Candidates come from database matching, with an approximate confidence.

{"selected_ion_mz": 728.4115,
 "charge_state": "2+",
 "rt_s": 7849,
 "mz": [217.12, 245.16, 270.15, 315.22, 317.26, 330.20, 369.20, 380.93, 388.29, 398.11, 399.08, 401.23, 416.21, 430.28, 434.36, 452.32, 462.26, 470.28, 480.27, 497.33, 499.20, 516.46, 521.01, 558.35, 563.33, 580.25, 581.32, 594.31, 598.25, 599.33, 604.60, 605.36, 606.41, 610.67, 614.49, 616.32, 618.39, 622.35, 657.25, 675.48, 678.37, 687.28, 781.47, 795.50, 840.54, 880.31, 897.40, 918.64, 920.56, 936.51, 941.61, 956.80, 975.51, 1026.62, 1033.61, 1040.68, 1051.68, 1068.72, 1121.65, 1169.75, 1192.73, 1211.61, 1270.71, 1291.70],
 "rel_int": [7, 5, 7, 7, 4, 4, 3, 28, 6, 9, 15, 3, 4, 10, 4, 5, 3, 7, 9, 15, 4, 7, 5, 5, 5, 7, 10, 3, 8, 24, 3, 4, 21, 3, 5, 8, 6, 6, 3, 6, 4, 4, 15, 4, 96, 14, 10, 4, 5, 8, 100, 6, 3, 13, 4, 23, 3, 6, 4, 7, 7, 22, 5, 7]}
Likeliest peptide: QGTEVTPELLAAVK
Match probability: 99%
PTMs: none | Molecular formula: C64H110N16O22 | Calculated monoisotopic mass: 1454.7981 Da | Observed mass: 1454.808 Da
Peak annotations:
- b3-NH3, 270.15
- y3, 317.26
- b4-H2O, 398.11
- b4-NH3, 399.08
- b4, 416.21
- b5-H2O, 497.33
- y10²⁺, 521.01
- b6-H2O, 598.25
- b6-NH3, 599.33
- y6, 614.49
- b6, 616.32
- y8, 840.54
- y9, 941.61
- y10, 1040.68
- b10, 1068.72
- b11-H2O, 1121.65
- y11, 1169.75
- b12-H2O, 1192.73
- y12, 1270.71
- b13-H2O, 1291.70

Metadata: In terms of species, the sample is from Leishmania donovani. enzyme=trypsin. Note that the instrument was LTQ Orbitrap Velos. Fragment masses are of low resolution, good to about 0.5 m/z.